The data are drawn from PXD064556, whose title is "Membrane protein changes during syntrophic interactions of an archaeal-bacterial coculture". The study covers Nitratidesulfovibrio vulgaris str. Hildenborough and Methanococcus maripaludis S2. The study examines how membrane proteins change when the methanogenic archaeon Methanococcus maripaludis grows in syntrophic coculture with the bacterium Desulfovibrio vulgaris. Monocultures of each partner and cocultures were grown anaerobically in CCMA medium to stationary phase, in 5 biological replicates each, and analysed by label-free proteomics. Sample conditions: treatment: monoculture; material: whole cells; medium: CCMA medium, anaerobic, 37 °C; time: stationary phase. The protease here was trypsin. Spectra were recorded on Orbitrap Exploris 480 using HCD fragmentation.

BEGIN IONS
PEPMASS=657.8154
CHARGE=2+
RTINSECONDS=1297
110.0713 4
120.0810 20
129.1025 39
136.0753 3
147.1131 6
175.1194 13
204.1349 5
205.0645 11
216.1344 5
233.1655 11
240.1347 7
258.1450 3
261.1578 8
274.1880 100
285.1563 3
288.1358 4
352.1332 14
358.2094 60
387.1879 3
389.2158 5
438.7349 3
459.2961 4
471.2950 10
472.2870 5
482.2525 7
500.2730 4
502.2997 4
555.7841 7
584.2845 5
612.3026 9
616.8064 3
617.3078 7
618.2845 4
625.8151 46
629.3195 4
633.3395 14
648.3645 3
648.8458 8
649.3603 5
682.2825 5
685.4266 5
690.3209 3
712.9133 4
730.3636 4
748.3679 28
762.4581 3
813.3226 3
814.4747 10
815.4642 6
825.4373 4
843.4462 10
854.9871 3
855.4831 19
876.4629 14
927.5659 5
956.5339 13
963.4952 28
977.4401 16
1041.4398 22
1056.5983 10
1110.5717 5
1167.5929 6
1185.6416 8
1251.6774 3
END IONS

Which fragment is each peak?
y1 175.1194, y2 274.1880, y3 389.2158, y4 502.2997, y5 633.3395, y6 748.3679, y7 876.4629, y7++ 438.7349, y8 963.4952, y8++ 482.2525, y9 1110.5717, y9++ 555.7841, y10 1167.5929, b2 205.0645, b3 352.1332, b6 682.2825, b7 813.3226, b9 1041.4398, y6-H2O 730.3636, b3-CH4SO 288.1358, b9-CH4SO 977.4401, precursor-CH4SO++ 625.8151, int. SK 216.1344, F immonium 120.0810

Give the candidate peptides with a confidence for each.
M(ox)GFSKDMIDVR - 99%
Probably mixed in: KEEIETILPGGK (2+), giving y1 147.1131, y2 204.1349, b2 258.1450, y3 261.1578, y4 358.2094, b3 387.1879, y5 471.2950, b4 500.2730, b5 629.3195, y7 685.4266, b7 843.4462, b8 956.5339, y10 1056.5983, y11 1185.6416